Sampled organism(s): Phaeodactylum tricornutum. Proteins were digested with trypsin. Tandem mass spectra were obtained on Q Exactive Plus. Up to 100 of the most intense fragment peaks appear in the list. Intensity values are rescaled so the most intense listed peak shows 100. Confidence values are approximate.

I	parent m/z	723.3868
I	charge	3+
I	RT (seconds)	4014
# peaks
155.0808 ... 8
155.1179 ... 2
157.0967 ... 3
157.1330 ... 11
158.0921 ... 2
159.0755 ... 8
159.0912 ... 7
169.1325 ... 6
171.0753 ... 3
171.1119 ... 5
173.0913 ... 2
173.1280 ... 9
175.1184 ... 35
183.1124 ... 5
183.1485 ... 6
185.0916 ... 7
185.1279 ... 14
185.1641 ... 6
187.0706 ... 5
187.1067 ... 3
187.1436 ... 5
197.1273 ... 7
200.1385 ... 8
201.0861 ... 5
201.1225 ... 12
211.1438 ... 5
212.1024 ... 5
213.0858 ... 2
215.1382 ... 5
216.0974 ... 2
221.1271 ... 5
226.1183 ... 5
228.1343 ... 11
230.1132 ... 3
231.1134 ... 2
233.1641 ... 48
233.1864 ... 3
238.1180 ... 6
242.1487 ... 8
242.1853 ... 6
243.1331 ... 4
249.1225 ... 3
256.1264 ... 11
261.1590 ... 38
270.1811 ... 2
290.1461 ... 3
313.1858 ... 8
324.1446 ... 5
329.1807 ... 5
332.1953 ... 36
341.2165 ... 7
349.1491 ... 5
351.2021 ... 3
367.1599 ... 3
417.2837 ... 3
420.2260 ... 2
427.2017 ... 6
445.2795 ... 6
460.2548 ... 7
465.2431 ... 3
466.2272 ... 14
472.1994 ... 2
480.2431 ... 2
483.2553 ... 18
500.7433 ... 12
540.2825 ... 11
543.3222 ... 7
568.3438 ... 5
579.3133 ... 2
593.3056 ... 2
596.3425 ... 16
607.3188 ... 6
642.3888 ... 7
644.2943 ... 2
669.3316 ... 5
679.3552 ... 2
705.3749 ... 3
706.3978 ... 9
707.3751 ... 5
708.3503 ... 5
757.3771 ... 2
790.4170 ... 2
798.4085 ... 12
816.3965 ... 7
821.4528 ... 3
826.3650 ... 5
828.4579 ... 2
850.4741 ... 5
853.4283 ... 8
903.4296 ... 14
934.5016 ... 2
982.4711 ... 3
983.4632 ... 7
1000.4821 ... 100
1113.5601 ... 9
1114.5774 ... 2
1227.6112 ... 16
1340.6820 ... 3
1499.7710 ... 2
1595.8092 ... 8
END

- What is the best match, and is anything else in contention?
  FIALQPGTLNIPSFELHDR
Posterior probability: 0.99

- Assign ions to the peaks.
  175.1184  y1 +R
290.1461  y2 +D
427.2017  y3 +H
540.2825  y4 +L
669.3316  y5 +E
816.3965  y6 +F
903.4296  y7 +S
1000.4821  y8 +P
500.7433  y8^2+
1113.5601  y9 +I
1227.6112  y10 +N
1340.6820  y11 +L
1595.8092  y14 +PGT
798.4085  y14^2+
261.1590  b2 +FI
332.1953  b3 +A
445.2795  b4 +L
828.4579  b8
158.0921  y1-NH3
982.4711  y8-H2O
983.4632  y8-NH3
853.4283  y15-H2O^2+
233.1641  a2
417.2837  a4
155.0808  internal PG
157.0967  internal PS-CO
157.1330  internal IA-CO
159.0755  internal GT
183.1485  internal IP-CO
185.0916  internal PS
185.1279  internal IA
187.1436  internal TL-CO
197.1273  internal TL-H2O
200.1385  internal LN-CO
211.1438  internal IP
215.1382  internal TL
226.1183  internal QP
228.1343  internal LN
238.1180  internal PGT-H2O
242.1487  internal LQ
243.1331  internal EL
256.1264  internal PGT
313.1858  internal ALQ
329.1807  internal TLN
341.2165  internal LNI
483.2553  internal PGTLN

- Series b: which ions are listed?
  b2, b3, b4 and b8.